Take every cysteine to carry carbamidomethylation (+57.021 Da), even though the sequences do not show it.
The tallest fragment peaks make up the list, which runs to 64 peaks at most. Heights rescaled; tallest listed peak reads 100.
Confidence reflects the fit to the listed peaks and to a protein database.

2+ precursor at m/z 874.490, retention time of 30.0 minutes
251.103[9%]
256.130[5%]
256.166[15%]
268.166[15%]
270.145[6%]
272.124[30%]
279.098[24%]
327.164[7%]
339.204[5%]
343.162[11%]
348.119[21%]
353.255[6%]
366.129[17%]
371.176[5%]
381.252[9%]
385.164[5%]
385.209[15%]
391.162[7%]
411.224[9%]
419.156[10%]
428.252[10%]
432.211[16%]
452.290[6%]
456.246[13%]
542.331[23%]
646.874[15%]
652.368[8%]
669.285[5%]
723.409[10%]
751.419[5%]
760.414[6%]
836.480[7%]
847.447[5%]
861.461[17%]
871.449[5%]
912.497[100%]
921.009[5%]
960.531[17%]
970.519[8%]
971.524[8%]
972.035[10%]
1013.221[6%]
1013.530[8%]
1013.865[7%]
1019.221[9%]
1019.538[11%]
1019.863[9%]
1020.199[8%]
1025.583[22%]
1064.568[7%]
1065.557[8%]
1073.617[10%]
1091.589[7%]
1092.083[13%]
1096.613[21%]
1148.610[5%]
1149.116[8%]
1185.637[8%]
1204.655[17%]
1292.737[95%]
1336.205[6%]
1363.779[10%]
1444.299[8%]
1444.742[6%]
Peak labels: 542.331 -> y5, 912.497 -> y8 +PCL, 1025.583 -> y9 +L, 1096.613 -> y10 +A, 1292.737 -> y12 +PV, 646.874 -> y12++, 1363.779 -> y13 +A, 256.166 -> b3 +ALA, 385.209 -> b4 +E, 456.246 -> b5 +A, 652.368 -> b7 +PV, 723.409 -> b8 +A, 428.252 -> y4-NH3, 268.166 -> APV internal, 272.124 -> AEA internal, 339.204 -> APVA internal, 371.176 -> LPC internal, 381.252 -> PVAL internal
Call: ALAEAPVALPCLPVQAK
Posterior probability: 0.90
Alternatives: none
PTMs: only the fixed ones
Molecular formula: C79H134N20O22S
Bonds covered: 7 of 16
Order not shown by the fragments: A1-A3, P6-V7, P10-L12, P13-K17

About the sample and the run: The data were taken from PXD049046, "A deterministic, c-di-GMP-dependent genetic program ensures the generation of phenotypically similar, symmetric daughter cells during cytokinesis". The sample was sourced from Myxococcus xanthus. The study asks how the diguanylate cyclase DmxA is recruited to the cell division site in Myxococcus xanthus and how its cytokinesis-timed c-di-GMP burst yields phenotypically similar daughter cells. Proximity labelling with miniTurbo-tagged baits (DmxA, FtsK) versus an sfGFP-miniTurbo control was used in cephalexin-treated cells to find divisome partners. Digestion: trypsin. Instrument: Orbitrap Exploris 480, HCD.